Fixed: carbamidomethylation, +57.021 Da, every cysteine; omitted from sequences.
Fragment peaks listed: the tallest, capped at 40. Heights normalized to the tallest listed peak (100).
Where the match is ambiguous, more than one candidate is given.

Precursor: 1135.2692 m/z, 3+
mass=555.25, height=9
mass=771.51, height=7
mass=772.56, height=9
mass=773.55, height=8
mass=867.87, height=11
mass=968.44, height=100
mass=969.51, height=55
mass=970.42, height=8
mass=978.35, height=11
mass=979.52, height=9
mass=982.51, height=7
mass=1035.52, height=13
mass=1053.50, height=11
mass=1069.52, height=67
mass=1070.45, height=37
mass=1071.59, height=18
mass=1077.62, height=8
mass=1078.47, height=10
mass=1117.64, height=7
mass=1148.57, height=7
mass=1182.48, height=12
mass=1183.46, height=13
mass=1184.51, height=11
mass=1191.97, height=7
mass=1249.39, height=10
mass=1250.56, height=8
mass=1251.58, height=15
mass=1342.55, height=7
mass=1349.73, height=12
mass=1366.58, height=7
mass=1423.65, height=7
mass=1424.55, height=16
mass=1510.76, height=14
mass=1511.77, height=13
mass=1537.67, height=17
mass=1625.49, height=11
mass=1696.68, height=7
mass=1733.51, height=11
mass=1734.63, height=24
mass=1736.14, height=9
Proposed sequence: VLDGSGKPLDGLPSPDTTETGALITPPFNPLQR (fairly high)
Mods: none
Theoretical neutral mass: 3402.7671 Da
Error: +5.5 ppm
Explained intensity: 59%
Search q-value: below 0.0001
Species: Escherichia coli
Stretches of unproven order: V1-G4, G6-D10, L12-P13, S14-T20, A22-L23, P26-R33
Interpreted peaks: 968.44: y8 | 969.51: y8 M+1 | 978.35: y28^3 | 982.51: b10 | 1069.52: y9 | 1070.45: y9 M+1 | 1078.47: y20^2 | 1117.64: y21-H2O^2 | 1182.48: y10 | 1183.46: y22^2 | 1249.39: b13 | 1250.56: b13 M+1 | 1349.73: y12-NH3 | 1366.58: y12 | 1423.65: y13 | 1510.76: y29^2

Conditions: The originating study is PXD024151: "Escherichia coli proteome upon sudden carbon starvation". Derived from Escherichia coli. The sample: material: cells. The peptides come from proteins digested with trypsin. Instrument and fragmentation method: LTQ Orbitrap Elite, CID. Fragments were measured at unit resolution, so match them within 0.5 m/z.